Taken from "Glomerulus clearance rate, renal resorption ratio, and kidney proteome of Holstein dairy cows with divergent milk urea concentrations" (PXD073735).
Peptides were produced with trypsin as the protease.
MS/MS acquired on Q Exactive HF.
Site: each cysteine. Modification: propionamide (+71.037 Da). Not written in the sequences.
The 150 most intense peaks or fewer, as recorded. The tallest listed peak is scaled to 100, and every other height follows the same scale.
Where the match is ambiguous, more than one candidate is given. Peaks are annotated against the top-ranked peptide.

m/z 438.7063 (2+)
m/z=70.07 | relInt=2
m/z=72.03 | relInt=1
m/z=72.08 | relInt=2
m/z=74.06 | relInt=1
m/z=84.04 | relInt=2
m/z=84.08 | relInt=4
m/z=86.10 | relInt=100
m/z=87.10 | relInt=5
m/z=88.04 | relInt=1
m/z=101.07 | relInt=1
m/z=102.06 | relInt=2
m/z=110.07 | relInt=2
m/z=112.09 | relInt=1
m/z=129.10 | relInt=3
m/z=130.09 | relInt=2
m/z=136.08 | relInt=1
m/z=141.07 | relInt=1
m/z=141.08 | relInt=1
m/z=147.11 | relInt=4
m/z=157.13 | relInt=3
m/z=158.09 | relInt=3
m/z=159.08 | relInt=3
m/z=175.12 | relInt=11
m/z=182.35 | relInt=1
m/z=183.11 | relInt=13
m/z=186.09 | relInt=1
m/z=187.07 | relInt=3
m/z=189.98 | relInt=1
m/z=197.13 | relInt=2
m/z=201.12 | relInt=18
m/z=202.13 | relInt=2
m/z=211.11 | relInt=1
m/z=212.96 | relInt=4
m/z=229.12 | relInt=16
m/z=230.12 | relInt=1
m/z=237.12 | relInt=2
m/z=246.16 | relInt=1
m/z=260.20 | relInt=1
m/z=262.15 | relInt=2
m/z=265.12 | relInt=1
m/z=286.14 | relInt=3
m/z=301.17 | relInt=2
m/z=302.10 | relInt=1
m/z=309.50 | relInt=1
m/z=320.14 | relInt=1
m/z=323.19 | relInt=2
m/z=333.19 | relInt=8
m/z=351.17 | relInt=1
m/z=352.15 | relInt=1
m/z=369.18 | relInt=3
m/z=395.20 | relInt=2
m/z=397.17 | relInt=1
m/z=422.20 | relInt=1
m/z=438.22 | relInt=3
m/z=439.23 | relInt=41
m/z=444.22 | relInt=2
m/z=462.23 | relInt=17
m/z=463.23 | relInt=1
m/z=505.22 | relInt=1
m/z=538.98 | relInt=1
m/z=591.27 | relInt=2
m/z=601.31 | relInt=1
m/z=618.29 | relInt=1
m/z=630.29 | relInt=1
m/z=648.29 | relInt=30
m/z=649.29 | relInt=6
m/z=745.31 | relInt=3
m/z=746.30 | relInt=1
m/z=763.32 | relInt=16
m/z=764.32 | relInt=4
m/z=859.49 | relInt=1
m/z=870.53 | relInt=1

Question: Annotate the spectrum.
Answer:
- imm L/I, 86.10
- y6, 648.29
- a2, 201.12
- y4, 462.23
- y7, 763.32
- b2, 229.12
- y1, 175.12
- y3, 333.19
- y6 M+1, 649.29
- imm L/I M+1, 87.10
- y7 M+1, 764.32
- int(GE), 187.07
- y1-NH3, 158.09
- y7-H2O, 745.31
- int(SA), 159.08
- b3, 286.14
- y5, 591.27
- imm E, 102.06
- a2 M+1, 202.13
- imm E-H2O, 84.04
- y4-H2O, 444.22
- int(DGE), 302.10
- imm R-NH3, 112.09
- y7-NH3, 746.30
- y2, 246.16
- imm D, 88.04
- b2 M+1, 230.12
- y4 M+1, 463.23
- b4-H2O, 397.17
- y6-H2O, 630.29
- b2-H2O, 211.11
- int(SA-H2O), 141.07

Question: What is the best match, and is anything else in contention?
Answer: LDGEESAR
Confidence: very strong
Close rivals: none

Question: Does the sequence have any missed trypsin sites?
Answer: Count: 0.

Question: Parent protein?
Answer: Phosphoenolpyruvate carboxykinase [GTP], mitochondrial (PCK2, F1MDS3), residues 562 to 569.